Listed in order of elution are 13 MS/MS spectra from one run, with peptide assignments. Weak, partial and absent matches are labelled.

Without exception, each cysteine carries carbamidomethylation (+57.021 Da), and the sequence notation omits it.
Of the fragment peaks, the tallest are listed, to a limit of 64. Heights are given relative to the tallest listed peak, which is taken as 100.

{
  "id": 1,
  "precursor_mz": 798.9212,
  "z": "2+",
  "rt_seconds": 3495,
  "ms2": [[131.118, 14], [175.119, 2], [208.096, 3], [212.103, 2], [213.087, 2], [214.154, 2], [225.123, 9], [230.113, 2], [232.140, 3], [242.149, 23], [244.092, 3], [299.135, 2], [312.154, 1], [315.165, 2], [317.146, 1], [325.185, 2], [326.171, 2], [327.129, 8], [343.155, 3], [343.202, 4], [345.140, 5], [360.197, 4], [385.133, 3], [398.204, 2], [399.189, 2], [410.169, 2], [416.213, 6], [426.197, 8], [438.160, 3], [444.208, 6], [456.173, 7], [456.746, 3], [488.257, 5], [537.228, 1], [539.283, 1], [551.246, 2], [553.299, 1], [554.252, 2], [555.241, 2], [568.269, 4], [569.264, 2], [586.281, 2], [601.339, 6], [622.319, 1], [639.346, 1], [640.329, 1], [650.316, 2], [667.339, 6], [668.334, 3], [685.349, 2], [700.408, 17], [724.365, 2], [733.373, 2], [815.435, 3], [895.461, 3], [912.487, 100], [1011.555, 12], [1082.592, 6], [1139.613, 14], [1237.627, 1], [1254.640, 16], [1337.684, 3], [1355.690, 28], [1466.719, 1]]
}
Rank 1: LQTN(+0.98)GAVPDVLQQGR
Est. probability: 99%
Chemical formula: C67H113N21O24; Order taken from the database: L1-Q2
Ions assigned: 175.119 -> y1, 212.103 -> internal-QT-18, 213.087 -> internal-PD, 214.154 -> a2, 225.123 -> b2-17, 230.113 -> internal-QT, 232.140 -> y2, 242.149 -> b2, 244.092 -> internal-N(+0.98)GA, 312.154 -> internal-VPD, 325.185 -> b3-18, 326.171 -> b3-17, 327.129 -> internal-QTN(+0.98)-18, 345.140 -> internal-QTN(+0.98), 360.197 -> y3, 456.746 -> y8(2+), 488.257 -> y4, 553.299 -> internal-PDVLQ, 568.269 -> b6-18, 586.281 -> b6, 601.339 -> y5, 667.339 -> b7-18, 685.349 -> b7, 700.408 -> y6, 733.373 -> y14-18(2+), 815.435 -> y7, 895.461 -> y8-17, 912.487 -> y8, 1011.555 -> y9, 1082.592 -> y10, 1139.613 -> y11, 1254.640 -> y12, 1337.684 -> y13-18, 1355.690 -> y13, 1466.719 -> y14-17

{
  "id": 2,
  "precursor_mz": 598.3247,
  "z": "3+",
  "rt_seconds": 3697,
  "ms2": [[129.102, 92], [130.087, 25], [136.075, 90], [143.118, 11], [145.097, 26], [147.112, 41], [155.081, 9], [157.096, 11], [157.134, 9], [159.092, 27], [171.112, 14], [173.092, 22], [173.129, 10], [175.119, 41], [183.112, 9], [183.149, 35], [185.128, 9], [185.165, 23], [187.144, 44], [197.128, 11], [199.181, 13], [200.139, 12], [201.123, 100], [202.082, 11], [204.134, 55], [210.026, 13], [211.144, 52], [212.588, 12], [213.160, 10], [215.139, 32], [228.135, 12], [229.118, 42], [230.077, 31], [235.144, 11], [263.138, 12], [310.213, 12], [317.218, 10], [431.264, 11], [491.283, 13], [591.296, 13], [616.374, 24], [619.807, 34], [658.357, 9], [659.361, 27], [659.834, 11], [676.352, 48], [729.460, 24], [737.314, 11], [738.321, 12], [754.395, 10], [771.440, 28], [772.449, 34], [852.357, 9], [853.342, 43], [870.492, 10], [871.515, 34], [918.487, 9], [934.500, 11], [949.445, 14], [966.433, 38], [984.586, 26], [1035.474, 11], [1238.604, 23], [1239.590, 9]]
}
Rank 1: ATIGVIGN(+0.98)GDHNLVNIGK
Est. probability: 75%
Other contenders: ATIGVIGNGDHN(+0.98)LVNIGK (15%)
Ions assigned, assuming the first: 129.102 -> y1-18, 130.087 -> y1-17, 145.097 -> a2, 147.112 -> y1, 155.081 -> b2-18, 173.092 -> b2, 204.134 -> y2, 230.077 -> internal-GN(+0.98)G, 317.218 -> y3, 431.264 -> y4, 591.296 -> y11(2+), 619.807 -> y12(2+), 676.352 -> y13(2+), 754.395 -> y15(2+), 1238.604 -> y12

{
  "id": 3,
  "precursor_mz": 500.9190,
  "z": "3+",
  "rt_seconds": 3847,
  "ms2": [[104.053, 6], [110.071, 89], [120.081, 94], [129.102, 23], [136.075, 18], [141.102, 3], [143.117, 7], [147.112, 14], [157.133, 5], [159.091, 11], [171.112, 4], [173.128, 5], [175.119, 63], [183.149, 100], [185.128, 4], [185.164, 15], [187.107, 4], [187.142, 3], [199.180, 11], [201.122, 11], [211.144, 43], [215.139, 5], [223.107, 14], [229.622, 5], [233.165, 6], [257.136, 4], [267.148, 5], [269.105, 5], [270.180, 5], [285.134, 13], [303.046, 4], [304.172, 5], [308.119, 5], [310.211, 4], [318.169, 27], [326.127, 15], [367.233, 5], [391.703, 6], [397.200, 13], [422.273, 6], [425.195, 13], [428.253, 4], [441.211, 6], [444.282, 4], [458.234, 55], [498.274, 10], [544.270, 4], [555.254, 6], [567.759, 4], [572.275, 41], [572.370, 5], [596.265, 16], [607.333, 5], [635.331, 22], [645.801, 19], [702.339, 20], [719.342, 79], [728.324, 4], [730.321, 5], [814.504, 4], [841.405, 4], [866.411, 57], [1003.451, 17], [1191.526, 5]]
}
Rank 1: PLVGMHFFNPADR
Est. probability: 99%
Chemical formula: C69H101N19O17S; Order taken from the database: P10-D12
Ions assigned: 104.053 -> immonium M, 110.071 -> immonium H, 120.081 -> immonium F, 175.119 -> y1, 183.149 -> a2, 211.144 -> b2, 229.622 -> y4(2+), 269.105 -> internal-MH, 270.180 -> internal-LVG, 285.134 -> internal-HF, 310.211 -> b3, 318.169 -> b6(2+), 326.127 -> internal-GMH, 367.233 -> b4, 391.703 -> b7(2+), 425.195 -> y7-17(2+), 441.211 -> y4-17, 458.234 -> y4, 498.274 -> b5, 555.254 -> y5-17, 567.759 -> y9(2+), 572.275 -> y5, 596.265 -> y10(2+), 607.333 -> a6, 635.331 -> b6, 645.801 -> y11(2+), 702.339 -> y12(2+), 719.342 -> y6, 866.411 -> y7, 1191.526 -> y10

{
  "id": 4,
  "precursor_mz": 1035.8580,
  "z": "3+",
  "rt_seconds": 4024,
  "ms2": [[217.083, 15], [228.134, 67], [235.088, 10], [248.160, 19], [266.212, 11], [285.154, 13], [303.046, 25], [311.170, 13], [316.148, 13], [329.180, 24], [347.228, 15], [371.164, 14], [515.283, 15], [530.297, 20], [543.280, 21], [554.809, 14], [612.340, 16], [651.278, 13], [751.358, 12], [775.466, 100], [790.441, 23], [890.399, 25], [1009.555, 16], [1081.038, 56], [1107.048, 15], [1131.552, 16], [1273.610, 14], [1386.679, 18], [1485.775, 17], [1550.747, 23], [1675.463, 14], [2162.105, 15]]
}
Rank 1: NITDVQTATPSTINVYDVM(+15.99)NHNTVIVTK at M+1
Est. probability: 85%
Chemical formula: C133H218N36O47S; Order taken from the database: N1-I2, D4-V5, Q6-T9, P10-Y16, D17-T23, V24-I25, T27-K28
Ions assigned: 228.134 -> b2, 248.160 -> y2, 311.170 -> b3-18, 316.148 -> internal-TDV, 329.180 -> b3, 347.228 -> y3, 515.283 -> a5, 543.280 -> b5, 1081.038 -> y19(2+), 1273.610 -> b23(2+), 1386.679 -> y12, 1485.775 -> y13-64

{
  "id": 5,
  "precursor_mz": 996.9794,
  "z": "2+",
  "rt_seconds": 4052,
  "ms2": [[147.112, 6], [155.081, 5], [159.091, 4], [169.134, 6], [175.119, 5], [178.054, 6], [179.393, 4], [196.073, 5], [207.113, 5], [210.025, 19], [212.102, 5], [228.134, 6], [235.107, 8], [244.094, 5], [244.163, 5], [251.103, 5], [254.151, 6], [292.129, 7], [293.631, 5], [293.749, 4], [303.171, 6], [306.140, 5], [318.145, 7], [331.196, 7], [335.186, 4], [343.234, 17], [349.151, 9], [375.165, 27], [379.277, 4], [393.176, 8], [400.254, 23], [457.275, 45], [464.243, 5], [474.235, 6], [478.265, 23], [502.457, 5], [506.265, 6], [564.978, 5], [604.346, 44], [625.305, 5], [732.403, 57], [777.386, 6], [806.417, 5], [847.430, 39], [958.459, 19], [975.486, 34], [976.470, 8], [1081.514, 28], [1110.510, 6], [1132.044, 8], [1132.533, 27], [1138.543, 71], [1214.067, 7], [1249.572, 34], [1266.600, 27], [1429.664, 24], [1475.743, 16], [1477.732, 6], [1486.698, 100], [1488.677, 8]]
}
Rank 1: FSTGIGYQYQDGAFGGPVK at M+1
Est. probability: 99%
Chemical formula: C92H130N22O28; Order taken from the database: F1-S2, T3-G4, G12-A13, P17-V18
Ions assigned: 147.112 -> y1, 155.081 -> internal-GP, 207.113 -> a2, 212.102 -> internal-GGP, 228.134 -> internal-GIG, 235.107 -> b2, 244.094 -> internal-QD, 254.151 -> internal-GPV, 292.129 -> internal-YQ, 318.145 -> b3-18, 343.234 -> y3, 349.151 -> internal-GYQ, 375.165 -> b4-18, 393.176 -> b4, 400.254 -> y4, 457.275 -> y5, 478.265 -> a5, 506.265 -> b5, 604.346 -> y6, 625.305 -> y12-17(2+), 732.403 -> y8, 847.430 -> y9, 958.459 -> y10-17, 975.486 -> y10, 1138.543 -> y11, 1249.572 -> y12-17, 1266.600 -> y12, 1429.664 -> y13, 1486.698 -> y14

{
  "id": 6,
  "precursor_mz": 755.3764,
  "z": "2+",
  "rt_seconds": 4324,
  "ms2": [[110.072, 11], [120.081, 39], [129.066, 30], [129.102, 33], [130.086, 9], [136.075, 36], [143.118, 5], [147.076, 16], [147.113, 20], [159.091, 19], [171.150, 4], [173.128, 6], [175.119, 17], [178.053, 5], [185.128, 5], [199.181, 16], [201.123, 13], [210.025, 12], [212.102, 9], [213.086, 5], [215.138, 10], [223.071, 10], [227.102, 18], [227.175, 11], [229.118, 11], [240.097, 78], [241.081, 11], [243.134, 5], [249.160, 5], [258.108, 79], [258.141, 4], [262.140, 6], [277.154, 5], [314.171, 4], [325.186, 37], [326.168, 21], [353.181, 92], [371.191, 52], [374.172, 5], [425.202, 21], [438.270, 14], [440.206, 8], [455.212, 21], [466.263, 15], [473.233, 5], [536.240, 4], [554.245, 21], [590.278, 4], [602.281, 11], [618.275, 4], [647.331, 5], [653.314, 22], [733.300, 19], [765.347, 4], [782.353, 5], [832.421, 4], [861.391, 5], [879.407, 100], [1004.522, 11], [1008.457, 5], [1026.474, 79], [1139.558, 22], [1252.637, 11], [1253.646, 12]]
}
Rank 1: EQLIFPEVEYDK
Est. probability: 99%
Chemical formula: C70H104N14O23; Order taken from the database: E1-Q2
Ions assigned: 120.081 -> immonium F, 129.102 -> y1-18, 130.086 -> y1-17, 136.075 -> immonium Y, 147.113 -> y1, 199.181 -> internal-LI-28, 201.123 -> internal-EV-28, 227.102 -> internal-PE, 227.175 -> internal-LI, 229.118 -> internal-EV, 240.097 -> b2-18, 241.081 -> b2-17, 258.108 -> b2, 262.140 -> y2, 326.168 -> internal-PEV, 353.181 -> b3-18, 371.191 -> b3, 374.172 -> internal-FPE, 425.202 -> y3, 440.206 -> y7(2+), 455.212 -> internal-PEVE, 466.263 -> b4-18, 536.240 -> y4-18, 554.245 -> y4, 618.275 -> internal-PEVEY, 653.314 -> y5, 733.300 -> internal-PEVEYD, 782.353 -> y6, 861.391 -> y7-18, 879.407 -> y7, 1008.457 -> y8-18, 1026.474 -> y8, 1139.558 -> y9, 1252.637 -> y10, 1253.646 -> y10 13C

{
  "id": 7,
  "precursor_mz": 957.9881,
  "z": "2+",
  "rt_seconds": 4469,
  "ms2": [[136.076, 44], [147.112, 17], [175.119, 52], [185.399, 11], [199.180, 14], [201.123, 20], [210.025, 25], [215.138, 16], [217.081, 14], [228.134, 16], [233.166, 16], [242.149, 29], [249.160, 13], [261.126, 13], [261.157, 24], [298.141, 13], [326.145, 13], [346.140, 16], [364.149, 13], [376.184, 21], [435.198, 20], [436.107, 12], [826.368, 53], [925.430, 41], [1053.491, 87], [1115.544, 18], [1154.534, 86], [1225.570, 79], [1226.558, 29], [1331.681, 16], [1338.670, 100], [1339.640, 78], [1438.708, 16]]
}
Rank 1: LFDTVLATGAVSESNYAR at M+1
Est. probability: 99%
Chemical formula: C84H132N22O29; Order taken from the database: L1-F2, T4-V5, G9-A10, S12-A17
Ions assigned: 136.076 -> immonium Y, 175.119 -> y1, 201.123 -> internal-TV, 217.081 -> internal-DT, 228.134 -> internal-GAV, 233.166 -> a2, 261.157 -> b2, 346.140 -> internal-FDT-18, 364.149 -> internal-FDT, 376.184 -> b3, 826.368 -> y7, 925.430 -> y8, 1053.491 -> y10, 1154.534 -> y11, 1225.570 -> y12, 1338.670 -> y13

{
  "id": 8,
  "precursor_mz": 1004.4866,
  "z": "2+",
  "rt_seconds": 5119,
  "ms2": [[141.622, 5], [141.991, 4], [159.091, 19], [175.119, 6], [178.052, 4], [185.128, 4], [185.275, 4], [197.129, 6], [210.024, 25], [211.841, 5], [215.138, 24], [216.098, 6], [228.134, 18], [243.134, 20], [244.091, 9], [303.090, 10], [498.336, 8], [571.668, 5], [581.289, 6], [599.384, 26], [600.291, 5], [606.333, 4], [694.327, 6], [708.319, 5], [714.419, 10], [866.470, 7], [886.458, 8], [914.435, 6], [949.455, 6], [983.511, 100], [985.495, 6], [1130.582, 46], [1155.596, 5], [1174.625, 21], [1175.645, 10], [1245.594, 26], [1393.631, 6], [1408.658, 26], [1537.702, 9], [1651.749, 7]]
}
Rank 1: ELLNEYDFPGDDTPIIR at M+1
Est. probability: 99%
Chemical formula: C90H135N21O31; Order taken from the database: E1-L2, G10-D11, P14-I16
Ions assigned: 175.119 -> y1, 215.138 -> a2, 216.098 -> internal-NE-28, 228.134 -> internal-LN, 243.134 -> b2, 244.091 -> internal-NE, 498.336 -> y4, 581.289 -> b5-18, 599.384 -> y5, 714.419 -> y6, 886.458 -> y8, 983.511 -> y9, 1130.582 -> y10, 1245.594 -> y11, 1408.658 -> y12, 1537.702 -> y13, 1651.749 -> y14

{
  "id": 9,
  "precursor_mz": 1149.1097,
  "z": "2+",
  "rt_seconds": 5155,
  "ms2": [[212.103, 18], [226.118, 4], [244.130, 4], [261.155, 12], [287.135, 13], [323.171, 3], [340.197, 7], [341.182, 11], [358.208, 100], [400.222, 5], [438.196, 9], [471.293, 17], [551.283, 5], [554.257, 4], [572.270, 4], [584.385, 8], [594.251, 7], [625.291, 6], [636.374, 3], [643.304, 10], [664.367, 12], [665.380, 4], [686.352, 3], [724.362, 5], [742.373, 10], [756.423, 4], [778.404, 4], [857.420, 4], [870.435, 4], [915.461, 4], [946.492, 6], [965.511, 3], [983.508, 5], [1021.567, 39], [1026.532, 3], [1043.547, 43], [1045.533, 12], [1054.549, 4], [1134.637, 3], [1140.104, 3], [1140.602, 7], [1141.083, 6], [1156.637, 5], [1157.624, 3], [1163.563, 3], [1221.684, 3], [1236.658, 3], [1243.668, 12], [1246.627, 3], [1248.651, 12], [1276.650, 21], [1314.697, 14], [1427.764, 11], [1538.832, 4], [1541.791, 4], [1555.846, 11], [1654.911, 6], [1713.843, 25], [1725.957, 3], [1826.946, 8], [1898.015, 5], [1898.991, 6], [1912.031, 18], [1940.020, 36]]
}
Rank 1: not identified

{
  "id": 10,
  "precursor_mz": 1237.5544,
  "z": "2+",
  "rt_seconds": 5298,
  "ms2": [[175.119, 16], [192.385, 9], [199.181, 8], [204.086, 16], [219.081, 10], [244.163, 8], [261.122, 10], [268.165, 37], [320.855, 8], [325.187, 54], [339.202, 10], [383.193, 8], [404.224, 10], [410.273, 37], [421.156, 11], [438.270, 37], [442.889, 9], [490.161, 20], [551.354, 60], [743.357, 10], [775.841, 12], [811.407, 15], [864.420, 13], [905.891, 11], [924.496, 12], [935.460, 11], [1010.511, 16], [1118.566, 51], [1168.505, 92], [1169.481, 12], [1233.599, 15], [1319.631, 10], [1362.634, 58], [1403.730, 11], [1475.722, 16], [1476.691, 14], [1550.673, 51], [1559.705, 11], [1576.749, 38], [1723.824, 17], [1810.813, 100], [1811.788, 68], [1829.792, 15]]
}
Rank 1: DMQDMEFTIEDGHLYMLQTR at M+1
Est. probability: 99%
Chemical formula: C105H161N27O36S3; Order taken from the database: D1-D4, M5-E6, G12-H13, Y15-L17, Q18-T19
Ions assigned: 175.119 -> y1, 219.081 -> a2, 404.224 -> y3, 490.161 -> b4, 811.407 -> y6, 924.496 -> y7, 1118.566 -> y9, 1233.599 -> y10, 1362.634 -> y11, 1475.722 -> y12, 1576.749 -> y13, 1723.824 -> y14

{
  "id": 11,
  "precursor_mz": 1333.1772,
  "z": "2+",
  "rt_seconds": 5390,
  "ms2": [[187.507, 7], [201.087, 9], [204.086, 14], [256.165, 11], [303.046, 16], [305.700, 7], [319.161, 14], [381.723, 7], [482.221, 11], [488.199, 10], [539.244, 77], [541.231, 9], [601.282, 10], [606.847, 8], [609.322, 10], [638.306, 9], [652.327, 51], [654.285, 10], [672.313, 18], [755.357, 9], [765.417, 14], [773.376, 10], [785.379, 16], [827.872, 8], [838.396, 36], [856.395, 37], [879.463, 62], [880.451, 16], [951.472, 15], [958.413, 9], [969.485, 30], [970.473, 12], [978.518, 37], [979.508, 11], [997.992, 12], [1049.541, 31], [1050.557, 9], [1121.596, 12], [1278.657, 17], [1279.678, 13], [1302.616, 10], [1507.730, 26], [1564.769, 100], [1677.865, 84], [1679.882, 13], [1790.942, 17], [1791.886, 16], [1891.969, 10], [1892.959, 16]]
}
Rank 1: ALAETDATTIIGGGDSAAAVNILGYGDK at M+1
Est. probability: 99%
Chemical formula: C114H186N30O43; Order taken from the database: A1-A3, E4-D6, G13-D15, S16-A19, G26-K28
Ions assigned: 201.087 -> internal-AE, 256.165 -> b3, 319.161 -> y3, 482.221 -> y4, 539.244 -> y5, 601.282 -> b6, 652.327 -> y6, 672.313 -> b7, 755.357 -> b8-18, 765.417 -> y7, 773.376 -> b8, 856.395 -> b9-18, 879.463 -> y8, 969.485 -> b10-18, 978.518 -> y9, 1278.657 -> y13, 1507.730 -> y16, 1564.769 -> y17, 1677.865 -> y18, 1790.942 -> y19, 1891.969 -> y20, 1892.959 -> y20 13C

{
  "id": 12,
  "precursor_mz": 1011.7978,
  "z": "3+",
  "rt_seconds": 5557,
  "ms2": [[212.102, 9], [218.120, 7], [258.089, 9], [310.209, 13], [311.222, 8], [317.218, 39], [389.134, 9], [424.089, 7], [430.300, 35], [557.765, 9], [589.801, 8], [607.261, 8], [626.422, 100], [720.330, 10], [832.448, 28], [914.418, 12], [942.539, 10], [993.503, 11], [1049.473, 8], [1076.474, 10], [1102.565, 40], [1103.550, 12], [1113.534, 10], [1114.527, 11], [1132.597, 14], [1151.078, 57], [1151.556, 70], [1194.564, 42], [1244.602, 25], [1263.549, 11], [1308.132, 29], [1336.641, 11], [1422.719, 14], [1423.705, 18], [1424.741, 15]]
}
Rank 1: MVPCSVYLEGEYGESDICCGVPVILGK at M+2
Est. probability: 60%
Ions assigned: 310.209 -> internal-PVI, 317.218 -> y3, 430.300 -> y4, 626.422 -> y6, 720.330 -> internal-PCSVYL, 942.539 -> y9, 1102.565 -> y10

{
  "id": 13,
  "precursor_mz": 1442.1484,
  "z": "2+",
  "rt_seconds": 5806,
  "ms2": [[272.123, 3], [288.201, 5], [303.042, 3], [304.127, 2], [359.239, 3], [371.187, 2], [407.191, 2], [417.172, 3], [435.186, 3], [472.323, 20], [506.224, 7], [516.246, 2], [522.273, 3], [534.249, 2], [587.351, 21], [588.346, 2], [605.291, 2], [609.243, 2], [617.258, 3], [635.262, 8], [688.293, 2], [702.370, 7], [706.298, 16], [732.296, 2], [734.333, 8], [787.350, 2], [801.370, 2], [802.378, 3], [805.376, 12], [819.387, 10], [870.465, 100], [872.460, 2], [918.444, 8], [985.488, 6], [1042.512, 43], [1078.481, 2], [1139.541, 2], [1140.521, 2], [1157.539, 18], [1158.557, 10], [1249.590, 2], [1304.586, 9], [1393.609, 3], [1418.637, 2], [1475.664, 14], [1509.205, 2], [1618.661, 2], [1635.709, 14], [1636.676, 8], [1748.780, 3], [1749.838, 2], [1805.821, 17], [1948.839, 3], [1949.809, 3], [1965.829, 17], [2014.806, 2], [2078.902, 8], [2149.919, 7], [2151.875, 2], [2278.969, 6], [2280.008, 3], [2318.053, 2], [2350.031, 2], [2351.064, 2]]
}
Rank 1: VPSSYAEALCGLCGNFN(+0.98)GDPADDLALR
Est. probability: 99%
Chemical formula: C122H187N33O44S2; Order taken from the database: V1-S4, P20-A21, L26-R27
Ions assigned: 272.123 -> internal-PSS, 288.201 -> y2, 359.239 -> y3, 371.187 -> b4, 435.186 -> internal-PSSY, 472.323 -> y4, 506.224 -> internal-PSSYA, 516.246 -> b5-18, 534.249 -> b5, 587.351 -> y5, 605.291 -> b6, 635.262 -> internal-PSSYAE, 702.370 -> y6, 734.333 -> b7, 787.350 -> b8-18, 805.376 -> b8, 870.465 -> y8, 918.444 -> b9, 985.488 -> y9, 1042.512 -> y10, 1078.481 -> b10, 1139.541 -> y11-18, 1140.521 -> y11-17, 1157.539 -> y11, 1304.586 -> y12, 1418.637 -> y13, 1475.664 -> y14, 1618.661 -> y15-17, 1635.709 -> y15, 1748.780 -> y16, 1805.821 -> y17, 1948.839 -> y18-17, 1965.829 -> y18, 2078.902 -> y19, 2149.919 -> y20, 2278.969 -> y21, 2350.031 -> y22

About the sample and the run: The sample: organism: human gut metagenome; material: feces; clinical group: healthy; extract: protein fraction from sequential DNA/RNA/protein extraction, in-gel tryptic digest. Cleavage enzyme: trypsin. The instrument was Q Exactive HF.